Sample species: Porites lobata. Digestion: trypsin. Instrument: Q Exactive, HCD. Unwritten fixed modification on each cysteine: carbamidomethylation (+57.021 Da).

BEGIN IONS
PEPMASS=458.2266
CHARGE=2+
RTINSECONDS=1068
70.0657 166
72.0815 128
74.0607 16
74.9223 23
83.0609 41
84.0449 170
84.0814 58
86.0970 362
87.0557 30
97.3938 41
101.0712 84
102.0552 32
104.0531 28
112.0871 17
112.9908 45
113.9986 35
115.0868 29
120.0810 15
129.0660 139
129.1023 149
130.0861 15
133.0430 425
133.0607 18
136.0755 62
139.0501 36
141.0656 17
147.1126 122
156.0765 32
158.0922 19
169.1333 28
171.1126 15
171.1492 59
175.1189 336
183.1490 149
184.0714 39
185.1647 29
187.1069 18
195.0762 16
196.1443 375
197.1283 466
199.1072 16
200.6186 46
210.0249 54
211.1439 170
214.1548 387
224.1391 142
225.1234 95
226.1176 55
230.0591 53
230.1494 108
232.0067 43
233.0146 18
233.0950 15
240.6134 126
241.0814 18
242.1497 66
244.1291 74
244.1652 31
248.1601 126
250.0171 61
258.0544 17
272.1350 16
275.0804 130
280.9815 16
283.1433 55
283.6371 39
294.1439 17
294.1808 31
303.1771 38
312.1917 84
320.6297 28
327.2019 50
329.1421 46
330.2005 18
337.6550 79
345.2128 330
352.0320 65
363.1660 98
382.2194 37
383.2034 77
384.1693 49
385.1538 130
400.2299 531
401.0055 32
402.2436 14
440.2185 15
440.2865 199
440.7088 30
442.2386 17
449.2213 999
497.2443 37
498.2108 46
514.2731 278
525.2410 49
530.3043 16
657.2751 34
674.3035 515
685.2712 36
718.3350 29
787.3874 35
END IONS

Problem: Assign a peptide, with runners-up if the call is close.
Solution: {"QICNPQR": "99%"}

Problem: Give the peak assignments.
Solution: 175.1189 -> y1 | 303.1771 -> y2 | 400.2299 -> y3 | 514.2731 -> y4 | 674.3035 -> y5 | 337.6550 -> y5++ | 787.3874 -> y6 | 242.1497 -> b2 | 158.0922 -> y1-NH3 | 382.2194 -> y3-H2O | 383.2034 -> y3-NH3 | 497.2443 -> y4-NH3 | 657.2751 -> y5-NH3 | 329.1421 -> y5-NH3++ | 224.1391 -> b2-H2O | 225.1234 -> b2-NH3 | 384.1693 -> b3-H2O | 385.1538 -> b3-NH3 | 498.2108 -> b4-H2O | 101.0712 -> a1 | 214.1548 -> a2 | 449.2213 -> precursor-H2O++ | 226.1176 -> internal-PQ | 275.0804 -> internal-CN | 70.0657 -> imm P | 84.0449 -> imm Q-NH3 | 86.0970 -> imm L/I | 87.0557 -> imm N | 112.0871 -> imm R-NH3 | 133.0430 -> imm C(cam)

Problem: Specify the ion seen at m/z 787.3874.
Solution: m/z 787.3874 is due to y6, that is, the last 6 residues (ICNPQR), charge 1+.